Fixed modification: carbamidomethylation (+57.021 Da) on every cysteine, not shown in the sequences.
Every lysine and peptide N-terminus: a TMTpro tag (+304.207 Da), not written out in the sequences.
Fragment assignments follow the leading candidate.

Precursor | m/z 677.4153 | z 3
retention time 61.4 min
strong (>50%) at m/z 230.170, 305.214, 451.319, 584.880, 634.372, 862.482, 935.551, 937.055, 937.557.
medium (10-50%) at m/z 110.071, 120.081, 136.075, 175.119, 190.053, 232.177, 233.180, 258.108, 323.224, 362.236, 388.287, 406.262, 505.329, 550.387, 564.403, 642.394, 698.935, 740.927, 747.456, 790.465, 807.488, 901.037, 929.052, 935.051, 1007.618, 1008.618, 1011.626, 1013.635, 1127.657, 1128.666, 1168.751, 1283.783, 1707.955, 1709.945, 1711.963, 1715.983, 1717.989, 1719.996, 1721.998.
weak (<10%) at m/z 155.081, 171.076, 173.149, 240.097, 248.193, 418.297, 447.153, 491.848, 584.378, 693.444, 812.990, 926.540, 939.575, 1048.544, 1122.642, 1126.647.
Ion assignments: y5^2 at 584.880; b5 at 862.482; y1 at 451.319; b3 at 634.372; intact tag at 305.214; b4 at 747.456; b1 at 406.262; y6^2 at 642.394; y6 at 1283.783; b2 at 505.329; y2 at 550.387; b9^2 at 790.465; y7^2 at 698.935; b8^2 at 740.927; y5 at 1168.751; b7 at 1048.544; y9^2 at 812.990; y3^2 at 491.848
Best candidate: TVEIN[+0.9840]GEKVK
Estimated confidence: very high, 99%
Modified residues: deamidation on N5
Formula: C72[13C]21H159N15[15N]6O27
Mass error: -0.0 ppm
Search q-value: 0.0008
Observed mass: 2029.224 Da
Stretches of unproven order: G6-E7

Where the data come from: Taxon: Homo sapiens. Proteins were cut into peptides with trypsin. The instrument in this experiment was Orbitrap Exploris 480; ions were fragmented by HCD.